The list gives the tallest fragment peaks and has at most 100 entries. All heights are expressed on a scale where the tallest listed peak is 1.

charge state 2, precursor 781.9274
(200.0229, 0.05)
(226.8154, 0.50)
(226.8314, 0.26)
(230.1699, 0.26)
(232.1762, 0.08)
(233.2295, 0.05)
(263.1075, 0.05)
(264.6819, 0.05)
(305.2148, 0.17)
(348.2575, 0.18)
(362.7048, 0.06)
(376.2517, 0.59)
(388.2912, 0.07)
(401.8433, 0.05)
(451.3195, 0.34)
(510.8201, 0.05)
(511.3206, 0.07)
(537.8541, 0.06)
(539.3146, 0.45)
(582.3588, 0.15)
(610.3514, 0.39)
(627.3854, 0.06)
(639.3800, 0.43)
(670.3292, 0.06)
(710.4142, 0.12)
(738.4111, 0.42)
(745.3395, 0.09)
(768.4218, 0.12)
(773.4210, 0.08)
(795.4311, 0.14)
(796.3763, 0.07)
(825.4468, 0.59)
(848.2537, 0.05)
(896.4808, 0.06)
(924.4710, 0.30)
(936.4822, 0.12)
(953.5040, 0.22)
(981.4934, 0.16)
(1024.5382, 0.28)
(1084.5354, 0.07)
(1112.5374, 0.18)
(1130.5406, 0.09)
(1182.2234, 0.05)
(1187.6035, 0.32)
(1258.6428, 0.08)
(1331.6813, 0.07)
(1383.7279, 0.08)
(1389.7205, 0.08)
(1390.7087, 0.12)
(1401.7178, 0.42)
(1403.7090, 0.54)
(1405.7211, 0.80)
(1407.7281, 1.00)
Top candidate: [TMTpro]-AYAQGEGMK[TMTpro] (99%)
PTMs: a TMTpro tag on the N-terminus and a TMTpro tag on K9 | Theoretical neutral mass: 1561.8420 Da | Backbone bonds with an ion: 8 of 8 | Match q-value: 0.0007 | Observed mass: 1561.840 Da | Cleavage: one end was not made by the enzyme
Marked peaks: 825.45 y5, 376.25 b1, 539.31 b2, 639.38 y3, 738.41 b4, 610.35 b3, 451.32 y1, 1187.60 y8, 924.47 b6, 1024.54 y7, 953.50 y6, 348.26 a1, 1112.54 b8, 305.21 cleaved tag, 981.49 b7, 582.36 y2, 795.43 b5, 768.42 y4, 710.41 a4, 936.48 y6-NH3, 773.42 p-NH3²⁺, 511.32 a2, 1084.54 a8, 896.48 a6

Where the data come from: Digestion was done with trypsin. Data were collected on Orbitrap Fusion Lumos.